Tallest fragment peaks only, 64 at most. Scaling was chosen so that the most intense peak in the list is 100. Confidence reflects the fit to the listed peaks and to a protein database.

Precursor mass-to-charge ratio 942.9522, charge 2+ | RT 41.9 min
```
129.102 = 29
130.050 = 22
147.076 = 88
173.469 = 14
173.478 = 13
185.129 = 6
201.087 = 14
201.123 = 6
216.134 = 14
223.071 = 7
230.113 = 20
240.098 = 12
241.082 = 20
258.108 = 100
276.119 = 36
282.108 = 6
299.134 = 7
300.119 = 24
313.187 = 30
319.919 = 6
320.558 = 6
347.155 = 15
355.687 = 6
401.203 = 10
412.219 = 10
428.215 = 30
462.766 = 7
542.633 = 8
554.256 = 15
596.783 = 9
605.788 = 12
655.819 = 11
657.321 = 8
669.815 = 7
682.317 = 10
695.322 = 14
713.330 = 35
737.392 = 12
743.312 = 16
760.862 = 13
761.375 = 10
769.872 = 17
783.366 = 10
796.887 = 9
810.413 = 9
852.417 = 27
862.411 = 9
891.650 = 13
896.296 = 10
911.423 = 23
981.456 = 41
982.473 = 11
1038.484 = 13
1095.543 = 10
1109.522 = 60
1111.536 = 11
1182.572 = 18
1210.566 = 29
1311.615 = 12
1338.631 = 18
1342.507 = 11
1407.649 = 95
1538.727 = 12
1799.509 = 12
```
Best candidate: DPSKPGGNVEGATQSLAEQ (near certain)
Chemical formula: C77H125N23O32; Calculated monoisotopic mass: 1883.8861 Da; Precursor error: +2.0 ppm; Matched intensity: 71%; Backbone bonds with an ion: 12 of 18; Protein: Sequestosome-1 (SQSTM1, Q13501); Protein positions: 292-310; Observed mass: 1883.890 Da; Residues the ladder does not order: D1-S3, P5-V9
Ion assignments: [(130.050, "y1-NH3"), (147.076, "y1"), (185.129, "int. LA"), (201.087, "int. AE"), (201.123, "int. SL"), (216.134, "int. SK"), (230.113, "int. TQ"), (258.108, "y2-H2O"), (276.119, "y2"), (282.108, "b3-H2O"), (300.119, "b3"), (313.187, "int. PSK"), (347.155, "y3"), (401.203, "int. SLAE"), (428.215, "b4"), (554.256, "int. PGGNVE"), (596.783, "b13-H2O²⁺"), (605.788, "b13²⁺"), (657.321, "y6-H2O"), (669.815, "b14²⁺"), (713.330, "b15²⁺"), (760.862, "b16-H2O²⁺"), (769.872, "b16²⁺"), (796.887, "b17-NH3²⁺"), (852.417, "b9"), (981.456, "b10"), (1038.484, "b11"), (1109.522, "b12"), (1182.572, "a13"), (1210.566, "b13"), (1338.631, "b14"), (1407.649, "b15-H2O"), (1538.727, "b16")]

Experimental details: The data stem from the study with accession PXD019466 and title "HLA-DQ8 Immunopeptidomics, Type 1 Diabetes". The sample was obtained from Homo sapiens. Peptides presented by HLA-DQ8 were immunopurified from one EBV-transformed B lymphoblastoid cell line to identify linear, spliced and modified peptides. The design is a single sample split into HPLC fractions, with no comparison between conditions. Peptides analyzed as is, no protease digest. The data come from Orbitrap Fusion.